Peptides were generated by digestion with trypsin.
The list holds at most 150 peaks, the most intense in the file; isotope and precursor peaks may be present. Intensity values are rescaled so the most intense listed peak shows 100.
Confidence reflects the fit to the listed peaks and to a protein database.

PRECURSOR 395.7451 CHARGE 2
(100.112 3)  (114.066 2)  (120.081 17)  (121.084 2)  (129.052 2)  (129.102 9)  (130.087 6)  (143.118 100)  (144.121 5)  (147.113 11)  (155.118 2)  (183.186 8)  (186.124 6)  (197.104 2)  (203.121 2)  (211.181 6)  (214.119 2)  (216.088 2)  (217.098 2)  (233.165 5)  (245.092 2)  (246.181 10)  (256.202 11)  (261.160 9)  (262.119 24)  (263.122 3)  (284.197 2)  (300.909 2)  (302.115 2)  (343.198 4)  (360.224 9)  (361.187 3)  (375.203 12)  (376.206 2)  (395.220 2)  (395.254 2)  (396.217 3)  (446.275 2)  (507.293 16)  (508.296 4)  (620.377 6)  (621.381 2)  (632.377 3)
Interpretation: VAIFVNK
Confidence: near certain, 99%
Mods: none
Molecular formula: C38H63N9O9
Monoisotopic mass: 789.4749 Da
Precursor mass error: +1.0 ppm
Bond coverage: 4 of 6
Precursor neutral mass: 789.476 Da
Order not fixed by the main ion series: V1-A2, V5-N6
Annotated peaks:
imm. F	120.081
imm. F iso1	121.084
y1-H2O	129.102
y1-NH3	130.087
a2	143.118
a2 iso1	144.121
y1	147.113
int VN-CO	186.124
int VN	214.119
int IF-CO	233.165
a3	256.202
int IF	261.160
b3	284.197
y3-NH3	343.198
y3	360.224
int FVN	361.187
y4	507.293
y4 iso1	508.296
y5	620.377
y5 iso1	621.381